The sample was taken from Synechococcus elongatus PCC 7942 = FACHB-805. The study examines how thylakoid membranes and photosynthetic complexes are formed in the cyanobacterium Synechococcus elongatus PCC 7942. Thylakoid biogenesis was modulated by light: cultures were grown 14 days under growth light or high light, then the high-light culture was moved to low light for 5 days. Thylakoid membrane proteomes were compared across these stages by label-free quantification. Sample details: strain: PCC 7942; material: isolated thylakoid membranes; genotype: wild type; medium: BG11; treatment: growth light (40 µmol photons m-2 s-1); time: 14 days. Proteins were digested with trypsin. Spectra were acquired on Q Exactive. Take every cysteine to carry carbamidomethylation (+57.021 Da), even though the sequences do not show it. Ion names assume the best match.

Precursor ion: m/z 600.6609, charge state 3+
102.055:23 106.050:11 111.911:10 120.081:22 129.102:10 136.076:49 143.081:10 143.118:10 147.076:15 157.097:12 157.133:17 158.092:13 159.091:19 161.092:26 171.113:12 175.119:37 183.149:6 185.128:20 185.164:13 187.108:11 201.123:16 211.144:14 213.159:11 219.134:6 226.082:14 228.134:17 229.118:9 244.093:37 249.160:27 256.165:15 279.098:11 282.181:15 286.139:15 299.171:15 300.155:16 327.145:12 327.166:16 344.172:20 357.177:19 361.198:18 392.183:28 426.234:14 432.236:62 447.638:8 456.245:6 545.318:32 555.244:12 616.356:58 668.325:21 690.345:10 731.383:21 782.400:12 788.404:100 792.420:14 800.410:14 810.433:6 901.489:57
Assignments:
102.055: imm. E
129.102: a2
143.118: internal LG-CO
157.097: b2
157.133: internal AI-CO
158.092: y1-NH3
159.091: imm. W
171.113: internal LG
175.119: y1
185.128: internal AI
185.164: internal VI-CO
187.108: internal SV
201.123: internal EV-CO
213.159: internal VI
226.082: internal NE-H2O
228.134: internal IN
229.118: internal EV
244.093: internal NE
256.165: internal AIA
286.139: internal LGD
300.155: internal DAI
327.166: b4-H2O
344.172: y2-NH3
357.177: internal INE
361.198: y2
426.234: b5-H2O
432.236: y3
456.245: internal VINE
545.318: y4
616.356: y5
731.383: y6
782.400: b8-H2O
788.404: y7
800.410: b8
901.489: y8
Candidate peptides:
* VGTSVINEVLGDAIAWR (prob. 99%)
Formula: C80H130N22O25
Calculated mass: 1798.9577 Da
Matched intensity: 70%
Backbone bonds with an ion: 10 of 16
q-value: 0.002
Precursor neutral mass: 1798.961 Da
Residues the ladder does not order: V1-G2, T3-E8